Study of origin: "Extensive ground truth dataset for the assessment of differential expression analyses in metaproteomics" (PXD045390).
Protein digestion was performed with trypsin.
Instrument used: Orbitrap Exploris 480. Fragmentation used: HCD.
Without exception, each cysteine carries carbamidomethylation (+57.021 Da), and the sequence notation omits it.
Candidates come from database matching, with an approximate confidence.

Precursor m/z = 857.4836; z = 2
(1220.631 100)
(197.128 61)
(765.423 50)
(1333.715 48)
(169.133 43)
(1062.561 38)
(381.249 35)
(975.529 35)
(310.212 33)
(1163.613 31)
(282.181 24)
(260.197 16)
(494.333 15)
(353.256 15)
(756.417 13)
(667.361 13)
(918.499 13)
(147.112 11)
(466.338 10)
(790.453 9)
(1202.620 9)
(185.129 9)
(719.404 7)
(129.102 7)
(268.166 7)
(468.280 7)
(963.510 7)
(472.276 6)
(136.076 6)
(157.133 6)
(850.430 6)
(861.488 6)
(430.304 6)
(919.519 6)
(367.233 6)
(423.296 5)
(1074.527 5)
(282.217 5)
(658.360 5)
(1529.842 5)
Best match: LAPVIGTSGGAASMAAVLK (almost certain, 99%)
Modified residues: none | Precursor mass error: +1.8 ppm | Explained intensity: 94% | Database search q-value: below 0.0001 | From protein: Aminoglycoside phosphotransferase domain-containing protein (pRL90039, Q1M8K0) | Protein positions: 152-170 | Taxon: Rhizobium johnstonii
Fragment assignments:
  1220.631 y(14)
  197.128 internal PV
  765.423 y(17) 2+
  1333.715 y(15)
  169.133 internal PV-CO
  1062.561 y(12)
  381.249 b(4)
  975.529 y(11)
  310.212 internal PVI
  1163.613 y(13)
  282.181 b(3)
  260.197 y(2)
  494.333 b(5)
  353.256 a(4)
  756.417 y(17)-H2O 2+
  667.361 y(15) 2+
  918.499 y(10)
  147.112 y(1)
  466.338 a(5)
  790.453 y(8)
  1202.620 y(14)-H2O
  185.129 b(2)
  719.404 y(7)
  129.102 y(1)-H2O
  268.166 internal APV
  468.280 internal PVIGT
  157.133 a(2)
  861.488 y(9)
  430.304 y(4)
  367.233 internal PVIG
  658.360 y(15)-H2O 2+
  1529.842 y(17)